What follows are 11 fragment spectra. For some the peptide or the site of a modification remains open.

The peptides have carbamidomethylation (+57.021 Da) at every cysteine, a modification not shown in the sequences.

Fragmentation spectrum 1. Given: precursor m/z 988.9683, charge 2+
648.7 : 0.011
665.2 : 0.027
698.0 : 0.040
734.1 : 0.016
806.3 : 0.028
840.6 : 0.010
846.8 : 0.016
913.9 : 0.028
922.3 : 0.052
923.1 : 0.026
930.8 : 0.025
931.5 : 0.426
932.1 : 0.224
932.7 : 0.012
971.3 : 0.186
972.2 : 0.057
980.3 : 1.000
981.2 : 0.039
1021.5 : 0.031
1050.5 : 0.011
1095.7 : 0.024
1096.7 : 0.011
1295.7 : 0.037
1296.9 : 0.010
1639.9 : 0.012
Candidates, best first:
- QAS[Phospho]SEVSLRPTSSVFSSK, leaning, 65%
- QASS[Phospho]EVSLRPTSSVFSSK, doubtful, 25%
Same sequence; the site is what is uncertain.
Labelled peaks (best match): y10 at 1095.7 | y13^2 at 698.0 | y15^2 at 806.3 | y9-NH3 at 922.3 | b6-NH3 at 665.2 | b9-NH3 at 1021.5 | prec-H2O^2 at 980.3 | y9-NH3+i at 923.1 | y10+i at 1096.7

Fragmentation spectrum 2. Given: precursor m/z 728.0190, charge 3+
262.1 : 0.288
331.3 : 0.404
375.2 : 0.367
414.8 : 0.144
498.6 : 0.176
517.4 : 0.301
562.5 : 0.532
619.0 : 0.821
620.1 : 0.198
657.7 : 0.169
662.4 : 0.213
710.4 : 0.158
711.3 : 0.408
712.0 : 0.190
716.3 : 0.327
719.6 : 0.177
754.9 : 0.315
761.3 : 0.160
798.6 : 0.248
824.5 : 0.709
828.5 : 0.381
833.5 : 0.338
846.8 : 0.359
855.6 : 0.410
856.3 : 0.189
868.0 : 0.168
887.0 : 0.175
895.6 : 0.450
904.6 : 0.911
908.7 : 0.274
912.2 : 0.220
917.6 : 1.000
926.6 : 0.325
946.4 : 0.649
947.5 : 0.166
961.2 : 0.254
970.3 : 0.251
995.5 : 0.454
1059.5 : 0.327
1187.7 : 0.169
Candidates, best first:
- FNLPDSSGGALQS[Phospho]PTLSVSPK, confident, 99%
Chemical formula: C92H149N24O35P; Monoisotopic mass: 2181.0355 Da; Explained intensity: 78%
Labelled peaks: y3 at 331.3 | y5 at 517.4 | y8 at 828.5 | y8^2 at 414.8 | y9 at 995.5 | y9^2 at 498.6 | y10^2 at 562.5 | y11^2 at 619.0 | y14^2 at 711.3 | y15^2 at 754.9 | y16^2 at 798.6 | y17^2 at 856.3 | y18^2 at 904.6 | b2 at 262.1 | b3 at 375.2 | b7 at 761.3 | b10 at 946.4 | b11 at 1059.5 | b16^2 at 833.5 | b18^2 at 926.6 | b19^2 at 970.3 | y14-H3PO4^2 at 662.4 | y19-H3PO4^2 at 912.2 | b16-H2O^2 at 824.5 | b17-H2O^2 at 868.0 | b18-H2O^2 at 917.6 | y19^2 or b19-H2O^2 at 961.2 | b10+i at 947.5

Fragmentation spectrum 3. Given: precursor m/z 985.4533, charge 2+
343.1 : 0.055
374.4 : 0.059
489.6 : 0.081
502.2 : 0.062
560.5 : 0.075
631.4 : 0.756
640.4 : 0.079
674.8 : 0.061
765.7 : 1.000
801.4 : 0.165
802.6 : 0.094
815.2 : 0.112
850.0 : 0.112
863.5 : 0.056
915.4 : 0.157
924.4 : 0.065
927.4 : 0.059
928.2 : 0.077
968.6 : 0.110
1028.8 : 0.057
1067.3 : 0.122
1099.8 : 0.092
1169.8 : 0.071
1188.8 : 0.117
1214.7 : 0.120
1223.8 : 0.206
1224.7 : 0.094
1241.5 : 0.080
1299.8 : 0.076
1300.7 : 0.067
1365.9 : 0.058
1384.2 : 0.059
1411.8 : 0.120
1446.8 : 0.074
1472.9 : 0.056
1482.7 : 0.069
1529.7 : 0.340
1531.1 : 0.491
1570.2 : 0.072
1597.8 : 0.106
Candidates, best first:
- S[Phospho]SSVPFADALNAVAADAQR, leaning, 65%
- SS[Phospho]SVPFADALNAVAADAQR, doubtful, 25%
- SSS[Phospho]VPFADALNAVAADAQR, doubtful, 10%
Same sequence; the site is what is uncertain.
Labelled peaks (best match): y3 at 374.4 | y4 at 489.6 | y5 at 560.5 | y6 at 631.4 | y8 at 801.4 | y9 at 915.4 | y10 at 1028.8 | y11 at 1099.8 | y12 at 1214.7 | y15 at 1529.7 | y15^2 at 765.7 | y16^2 at 815.2 | b4-H3PO4 at 343.1 | b9-H2O at 924.4 | b13-H3PO4 at 1241.5 | y8+i at 802.6

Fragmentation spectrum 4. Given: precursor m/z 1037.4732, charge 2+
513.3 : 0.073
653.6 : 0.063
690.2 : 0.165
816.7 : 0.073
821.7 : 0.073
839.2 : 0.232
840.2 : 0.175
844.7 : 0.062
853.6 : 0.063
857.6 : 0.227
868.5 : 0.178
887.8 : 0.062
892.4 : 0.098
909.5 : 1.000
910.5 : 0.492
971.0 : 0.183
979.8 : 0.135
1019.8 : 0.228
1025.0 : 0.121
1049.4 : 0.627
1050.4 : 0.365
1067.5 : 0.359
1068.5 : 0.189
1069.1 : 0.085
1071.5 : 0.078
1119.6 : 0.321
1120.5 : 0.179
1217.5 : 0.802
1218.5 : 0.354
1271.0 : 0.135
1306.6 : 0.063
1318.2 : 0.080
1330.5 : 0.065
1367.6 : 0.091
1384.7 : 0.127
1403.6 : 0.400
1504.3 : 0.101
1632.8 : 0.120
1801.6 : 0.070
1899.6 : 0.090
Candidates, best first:
- DAALAAGTWPLPGYGSGS[Phospho]FR, tentative, 55%
- DAALAAGTWPLPGYGS[Phospho]GSFR, tentative, 45%
Same sequence; the site is what is uncertain.
Labelled peaks (best match): y6 at 690.2 | y7 at 853.6 | y11 at 1217.5 | y12 at 1403.6 | y15 at 1632.8 | y15^2 at 816.7 | y19^2 at 979.8 | b6 at 513.3 | b9 at 857.6 | b11 at 1067.5 | b14 at 1384.7 | b19 at 1899.6 | y8-H2O at 892.4 | y11-H3PO4 at 1119.6 | y19-H2O^2 at 971.0 | b9-H2O at 839.2 | b11-H2O at 1049.4 | b11-H2O+i at 1050.4 | b11+i at 1068.5 | y11+i at 1218.5

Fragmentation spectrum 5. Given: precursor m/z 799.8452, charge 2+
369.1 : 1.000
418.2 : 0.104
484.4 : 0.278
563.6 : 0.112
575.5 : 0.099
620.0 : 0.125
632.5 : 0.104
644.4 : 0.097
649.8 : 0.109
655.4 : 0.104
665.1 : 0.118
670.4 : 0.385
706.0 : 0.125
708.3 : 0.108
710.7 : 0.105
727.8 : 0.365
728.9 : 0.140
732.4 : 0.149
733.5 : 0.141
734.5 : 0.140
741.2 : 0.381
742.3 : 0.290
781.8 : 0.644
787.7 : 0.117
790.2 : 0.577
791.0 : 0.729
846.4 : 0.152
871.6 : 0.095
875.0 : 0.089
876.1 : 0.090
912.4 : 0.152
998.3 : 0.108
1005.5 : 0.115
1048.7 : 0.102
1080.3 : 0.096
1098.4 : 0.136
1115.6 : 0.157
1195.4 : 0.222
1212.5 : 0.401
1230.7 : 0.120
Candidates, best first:
- QPSAS[Phospho]SSGFSVDPPR, doubtful, 30%
- QPSASS[Phospho]SGFSVDPPR, doubtful, 20%
- QPS[Phospho]ASSSGFSVDPPR, doubtful, 20%
- QPSASSS[Phospho]GFSVDPPR, doubtful, 15%
Same sequence; the site is what is uncertain.
Labelled peaks (best match): y3 at 369.1 | y4 at 484.4 | y6 at 670.4 | y10 at 1048.7 | b11 at 1115.6 | b12 at 1230.7 | b7-NH3 at 708.3 | b9-NH3 at 912.4 | b10-H2O at 998.3 | b11-NH3 at 1098.4 | b12-H2O at 1212.5 | prec-H2O^2 at 791.0

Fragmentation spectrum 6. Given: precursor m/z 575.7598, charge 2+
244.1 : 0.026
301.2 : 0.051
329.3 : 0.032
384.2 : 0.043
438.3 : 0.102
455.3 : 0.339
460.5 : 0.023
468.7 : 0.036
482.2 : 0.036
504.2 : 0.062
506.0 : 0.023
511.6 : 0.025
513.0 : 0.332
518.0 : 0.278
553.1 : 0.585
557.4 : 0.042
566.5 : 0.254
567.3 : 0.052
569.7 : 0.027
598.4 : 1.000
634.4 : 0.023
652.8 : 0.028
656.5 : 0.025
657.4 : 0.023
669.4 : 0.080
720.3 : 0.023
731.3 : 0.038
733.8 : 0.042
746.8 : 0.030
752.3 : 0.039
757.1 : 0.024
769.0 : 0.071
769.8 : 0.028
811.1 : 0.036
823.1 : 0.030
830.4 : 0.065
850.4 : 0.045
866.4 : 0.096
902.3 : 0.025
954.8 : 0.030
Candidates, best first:
- S[Phospho]LSNAPSLGGPA, tentative, 50%
- SLS[Phospho]NAPSLGGPA, tentative, 40%
Same sequence; the site is what is uncertain.
Labelled peaks (best match): y3 at 244.1 | y4 at 301.2 | y7 at 598.4 | y8 at 669.4 | b4 at 482.2 | b5 at 553.1 | b8 at 850.4 | b4-H3PO4 at 384.2 | b5-H3PO4 at 455.3 | b7-NH3 at 720.3 | b8-H3PO4 at 752.3 | b10-H3PO4 at 866.4 | prec-H2O^2 at 566.5

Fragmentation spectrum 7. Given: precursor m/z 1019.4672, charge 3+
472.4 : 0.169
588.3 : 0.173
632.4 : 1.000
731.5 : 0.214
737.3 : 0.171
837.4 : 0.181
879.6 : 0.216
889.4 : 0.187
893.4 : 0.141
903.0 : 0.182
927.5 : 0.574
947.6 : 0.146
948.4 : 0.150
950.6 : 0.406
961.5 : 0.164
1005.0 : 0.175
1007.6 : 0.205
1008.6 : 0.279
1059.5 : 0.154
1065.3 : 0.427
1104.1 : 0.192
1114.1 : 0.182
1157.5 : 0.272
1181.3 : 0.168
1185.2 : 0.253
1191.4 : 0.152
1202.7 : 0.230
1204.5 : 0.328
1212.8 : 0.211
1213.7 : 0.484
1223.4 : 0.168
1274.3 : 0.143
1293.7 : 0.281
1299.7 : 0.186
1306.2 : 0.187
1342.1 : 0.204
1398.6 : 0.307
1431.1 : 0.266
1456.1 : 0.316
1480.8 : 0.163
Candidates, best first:
- YS[Phospho]LSGSGVNLVAAGEGGEEASNPVVCPDIK, doubtful, 30%
- YSLS[Phospho]GSGVNLVAAGEGGEEASNPVVCPDIK, doubtful, 30%
- YSLSGS[Phospho]GVNLVAAGEGGEEASNPVVCPDIK, doubtful, 20%
- none of these, doubtful, 20%
Same sequence; the site is what is uncertain.
Labelled peaks (best match): y4 at 472.4 | y5 at 632.4 | y6 at 731.5 | y8 at 927.5 | y17^2 at 879.6 | y19^2 at 950.6 | b5 at 588.3 | b11 at 1157.5 | b13 at 1299.7 | b21^2 at 1008.6 | b29^2 at 1456.1 | b22^2 or b23-H3PO4^2 at 1065.3

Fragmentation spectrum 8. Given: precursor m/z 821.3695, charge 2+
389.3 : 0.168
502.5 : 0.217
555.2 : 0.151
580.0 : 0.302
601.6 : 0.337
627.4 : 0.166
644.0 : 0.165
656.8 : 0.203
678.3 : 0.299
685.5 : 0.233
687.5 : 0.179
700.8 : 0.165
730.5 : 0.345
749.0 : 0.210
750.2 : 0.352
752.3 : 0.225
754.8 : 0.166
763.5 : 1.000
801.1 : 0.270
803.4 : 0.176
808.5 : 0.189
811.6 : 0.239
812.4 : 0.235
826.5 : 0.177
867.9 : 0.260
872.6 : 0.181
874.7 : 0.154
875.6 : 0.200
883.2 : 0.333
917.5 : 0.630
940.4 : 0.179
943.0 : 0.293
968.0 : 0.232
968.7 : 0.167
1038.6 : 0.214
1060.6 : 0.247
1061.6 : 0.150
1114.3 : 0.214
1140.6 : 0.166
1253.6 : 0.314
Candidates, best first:
- AVTS[Phospho]DTDAAEVIGNAK, tentative, 55%
- AVT[Phospho]SDTDAAEVIGNAK, doubtful, 25%
- AVTSDT[Phospho]DAAEVIGNAK, doubtful, 20%
Same sequence; the site is what is uncertain.
Labelled peaks (best match): y4 at 389.3 | y5 at 502.5 | y6 at 601.6 | y7 at 730.5 | y9 at 872.6 | b11 at 1140.6 | b12 at 1253.6 | y14-H3PO4^2 at 687.5 | b7-H2O at 752.3 | a6 at 627.4

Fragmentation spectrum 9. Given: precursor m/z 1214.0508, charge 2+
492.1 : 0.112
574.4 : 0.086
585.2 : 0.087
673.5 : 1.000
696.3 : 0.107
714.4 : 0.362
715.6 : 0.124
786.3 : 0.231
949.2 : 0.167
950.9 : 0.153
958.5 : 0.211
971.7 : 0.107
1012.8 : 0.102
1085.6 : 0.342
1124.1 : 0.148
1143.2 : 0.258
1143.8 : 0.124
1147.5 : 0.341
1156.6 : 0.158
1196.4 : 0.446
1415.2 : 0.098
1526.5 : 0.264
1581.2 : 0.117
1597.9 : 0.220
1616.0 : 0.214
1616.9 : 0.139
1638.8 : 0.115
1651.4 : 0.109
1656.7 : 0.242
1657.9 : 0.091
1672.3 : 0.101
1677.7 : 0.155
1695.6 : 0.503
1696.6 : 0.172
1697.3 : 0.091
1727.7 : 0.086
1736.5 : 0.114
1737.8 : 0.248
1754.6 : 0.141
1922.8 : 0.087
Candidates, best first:
- AAGSGALGM[Oxidation]PGASSTS[Phospho]GGGALPAASATR, doubtful, 35%
- AAGSGALGM[Oxidation]PGASST[Phospho]SGGGALPAASATR, doubtful, 20%
- AAGSGALGM[Oxidation]PGAS[Phospho]STSGGGALPAASATR, doubtful, 15%
- AAGSGALGM[Oxidation]PGASS[Phospho]TSGGGALPAASATR, doubtful, 15%
Same sequence; the site is what is uncertain.
Labelled peaks (best match): y7 at 673.5 | y8 at 786.3 | y11 at 971.7 | y19 at 1695.6 | y26^2 at 1143.2 | b8 at 585.2 | b21 at 1754.6 | b23 at 1922.8 | y19-H2O at 1677.7 | b9-H2O at 714.4 | b21-H3PO4 at 1656.7 | b21-H2O at 1736.5 | b21-H3PO4+i at 1657.9 | y19+i at 1696.6

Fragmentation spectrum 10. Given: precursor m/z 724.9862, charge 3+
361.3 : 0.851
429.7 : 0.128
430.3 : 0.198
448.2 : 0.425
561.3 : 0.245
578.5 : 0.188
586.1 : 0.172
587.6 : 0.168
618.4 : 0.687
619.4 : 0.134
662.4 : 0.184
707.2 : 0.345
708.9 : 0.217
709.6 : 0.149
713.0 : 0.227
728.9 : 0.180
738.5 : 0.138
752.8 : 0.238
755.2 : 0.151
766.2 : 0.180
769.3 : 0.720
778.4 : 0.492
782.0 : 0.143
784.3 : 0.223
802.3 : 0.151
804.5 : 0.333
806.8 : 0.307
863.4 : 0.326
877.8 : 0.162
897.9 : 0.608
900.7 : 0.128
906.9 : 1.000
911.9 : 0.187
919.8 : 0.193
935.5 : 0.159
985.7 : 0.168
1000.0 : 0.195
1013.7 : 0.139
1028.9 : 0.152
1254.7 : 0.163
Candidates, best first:
- IS[Phospho]PS[Phospho]PAAEDLIDSVGLSGER, confident, 99%
Chemical formula: C85H143N23O39P2; Monoisotopic mass: 2171.9389 Da; Explained intensity: 61%
Labelled peaks: y3 at 361.3 | y4 at 448.2 | y5 at 561.3 | y6 at 618.4 | y8 at 804.5 | b7 at 784.3 | b11 at 1254.7 | b13^2 at 728.9 | b14^2 at 778.4 | b15^2 at 806.8 | b16^2 at 863.4 | b17^2 at 906.9 | b18^2 at 935.5 | b19^2 at 1000.0 | y4-H2O at 430.3 | b14-H2O^2 at 769.3 | b7-H2O or y15^2 at 766.2 | y6+i at 619.4

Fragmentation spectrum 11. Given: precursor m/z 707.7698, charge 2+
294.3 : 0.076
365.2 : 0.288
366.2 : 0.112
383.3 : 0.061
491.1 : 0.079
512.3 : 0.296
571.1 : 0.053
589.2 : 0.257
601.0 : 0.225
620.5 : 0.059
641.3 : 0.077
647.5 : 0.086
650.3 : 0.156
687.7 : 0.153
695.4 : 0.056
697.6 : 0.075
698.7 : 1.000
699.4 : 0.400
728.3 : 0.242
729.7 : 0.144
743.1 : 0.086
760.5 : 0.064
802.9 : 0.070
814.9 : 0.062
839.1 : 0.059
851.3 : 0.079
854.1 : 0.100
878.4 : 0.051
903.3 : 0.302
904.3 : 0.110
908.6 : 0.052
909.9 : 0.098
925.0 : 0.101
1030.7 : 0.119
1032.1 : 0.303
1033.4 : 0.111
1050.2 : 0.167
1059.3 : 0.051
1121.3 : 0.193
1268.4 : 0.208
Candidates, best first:
- [Gln->pyro-Glu]-QQS[Phospho]S[Phospho]IDTFAFK, confident, 98%
Chemical formula: C57H85N13O25P2; Monoisotopic mass: 1413.5255 Da; Explained intensity: 50%
Labelled peaks: y2 at 294.3 | y3 at 365.2 | y4 at 512.3 | y6 at 728.3 | b7 at 903.3 | b8 at 1050.2 | b9 at 1121.3 | b10 at 1268.4 | b5-H3PO4 at 589.2 | prec-H2O^2 at 698.7 | b7+i at 904.3

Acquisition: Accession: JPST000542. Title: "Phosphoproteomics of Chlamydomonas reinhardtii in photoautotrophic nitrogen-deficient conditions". Protease used: trypsin. Instrument = LTQ Orbitrap. The fragment scans are low resolution (about ±0.5 m/z).